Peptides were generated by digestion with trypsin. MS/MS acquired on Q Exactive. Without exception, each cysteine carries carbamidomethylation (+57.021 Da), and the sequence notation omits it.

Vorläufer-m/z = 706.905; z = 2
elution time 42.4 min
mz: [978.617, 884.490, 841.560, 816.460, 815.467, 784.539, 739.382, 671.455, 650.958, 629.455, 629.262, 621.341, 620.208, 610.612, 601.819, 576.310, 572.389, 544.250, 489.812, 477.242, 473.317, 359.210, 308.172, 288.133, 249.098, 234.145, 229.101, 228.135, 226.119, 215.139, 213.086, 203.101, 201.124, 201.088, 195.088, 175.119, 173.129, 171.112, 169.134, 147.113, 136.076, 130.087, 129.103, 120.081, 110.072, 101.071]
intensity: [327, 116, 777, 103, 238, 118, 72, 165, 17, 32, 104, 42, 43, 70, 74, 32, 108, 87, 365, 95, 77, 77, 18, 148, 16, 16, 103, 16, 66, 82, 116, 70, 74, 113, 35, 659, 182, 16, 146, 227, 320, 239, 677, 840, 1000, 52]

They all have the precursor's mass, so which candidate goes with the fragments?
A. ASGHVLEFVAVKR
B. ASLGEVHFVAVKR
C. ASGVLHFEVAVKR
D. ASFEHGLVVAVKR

The answer is D. Matched b and y ion counts: 3 for A, 3 for B, 3 for C and 9 for D.

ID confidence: 99%
Fragment matches: y_1 at 175.119 | y_4 at 473.317 | y_5 at 572.389 | y_6 at 671.455 | y_7 at 784.539 | y_8 at 841.560 | y_9 at 978.617 | y_9++ at 489.812 | b_6 at 629.262 | b_3-H2O at 288.133 | int GL at 171.112 | int HG at 195.088 | int HGL at 308.172 | imm H at 110.072 | imm F at 120.081